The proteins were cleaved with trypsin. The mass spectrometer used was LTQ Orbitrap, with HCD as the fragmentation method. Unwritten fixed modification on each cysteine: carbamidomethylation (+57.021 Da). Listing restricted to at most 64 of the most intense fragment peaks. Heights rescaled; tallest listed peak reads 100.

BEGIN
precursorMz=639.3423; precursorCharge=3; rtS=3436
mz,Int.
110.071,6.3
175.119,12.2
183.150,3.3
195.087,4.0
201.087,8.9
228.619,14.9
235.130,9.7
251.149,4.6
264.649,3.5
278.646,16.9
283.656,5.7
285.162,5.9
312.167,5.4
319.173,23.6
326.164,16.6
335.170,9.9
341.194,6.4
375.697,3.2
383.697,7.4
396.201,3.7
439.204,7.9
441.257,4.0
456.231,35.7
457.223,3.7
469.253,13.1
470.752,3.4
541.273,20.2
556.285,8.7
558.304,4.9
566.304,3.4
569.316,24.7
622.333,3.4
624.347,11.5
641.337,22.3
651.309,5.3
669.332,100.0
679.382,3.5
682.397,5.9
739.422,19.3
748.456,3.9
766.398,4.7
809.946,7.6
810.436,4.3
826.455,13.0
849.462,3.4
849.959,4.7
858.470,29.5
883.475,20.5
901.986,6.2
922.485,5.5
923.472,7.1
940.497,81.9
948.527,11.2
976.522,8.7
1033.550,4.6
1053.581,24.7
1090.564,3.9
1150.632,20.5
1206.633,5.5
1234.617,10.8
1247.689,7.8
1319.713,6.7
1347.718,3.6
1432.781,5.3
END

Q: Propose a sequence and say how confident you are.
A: (ac)-ASPSRQPPLGGSGLLHGSR, probability 99%

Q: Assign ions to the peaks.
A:
H immonium 110.071
y1 175.119
internal HG 195.087
b2 201.087
y4++ 228.619
internal LH 251.149
y5++ 285.162
y3 319.173
b6-H2O++ 326.164
b6++ 335.170
internal PSR 341.194
b7++ 383.697
y4-NH3 439.204
y4 456.231
internal PSRQ 469.253
y10++ 470.752
b5 541.273
internal PSRQP 566.304
y5 569.316
y13++ 624.347
a6 641.337
b6 669.332
y6 682.397
y7 739.422
y16++ 809.946
y8 826.455
y17-H2O++ 849.462
y17-NH3++ 849.959
y17++ 858.470
y9 883.475
y18++ 901.986
y10-H2O 922.485
y10-NH3 923.472
y10 940.497
a9 948.527
b9 976.522
b10 1033.550
y11 1053.581
b11 1090.564
y12 1150.632
b13 1234.617
y13 1247.689